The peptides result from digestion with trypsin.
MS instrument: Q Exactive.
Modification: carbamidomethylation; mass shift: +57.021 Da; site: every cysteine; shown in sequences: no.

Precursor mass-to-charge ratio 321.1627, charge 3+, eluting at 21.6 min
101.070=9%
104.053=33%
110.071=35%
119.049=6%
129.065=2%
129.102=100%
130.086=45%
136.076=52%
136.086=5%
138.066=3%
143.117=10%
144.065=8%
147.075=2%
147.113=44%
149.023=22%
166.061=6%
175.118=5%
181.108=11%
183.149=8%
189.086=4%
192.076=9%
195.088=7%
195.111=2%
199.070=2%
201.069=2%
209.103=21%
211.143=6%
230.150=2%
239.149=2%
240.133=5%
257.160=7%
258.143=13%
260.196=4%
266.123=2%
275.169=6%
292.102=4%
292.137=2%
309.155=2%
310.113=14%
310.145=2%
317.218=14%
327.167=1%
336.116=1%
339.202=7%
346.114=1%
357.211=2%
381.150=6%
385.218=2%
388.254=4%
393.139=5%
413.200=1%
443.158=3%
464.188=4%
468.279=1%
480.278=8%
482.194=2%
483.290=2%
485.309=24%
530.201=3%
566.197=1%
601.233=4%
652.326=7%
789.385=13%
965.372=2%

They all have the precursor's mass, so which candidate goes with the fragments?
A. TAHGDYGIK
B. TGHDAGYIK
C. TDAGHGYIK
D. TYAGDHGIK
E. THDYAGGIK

Chosen: A (TAHGDYGIK).

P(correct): 99%
Identified fragments: 129.10 = y1-H2O, 136.08 = imm Y, 130.09 = y1-NH3, 147.11 = y1, 110.07 = imm H, 310.11 = int(HGD), 317.22 = y3, 789.39 = y7, 480.28 = y4, 652.33 = y6, 381.15 = int(AHGD), 393.14 = int(GDYG), 464.19 = b5-H2O, 260.20 = y2, 292.14 = b3-H2O, 482.19 = b5, 266.12 = int(AHG), 310.15 = b3, 336.12 = int(GDY)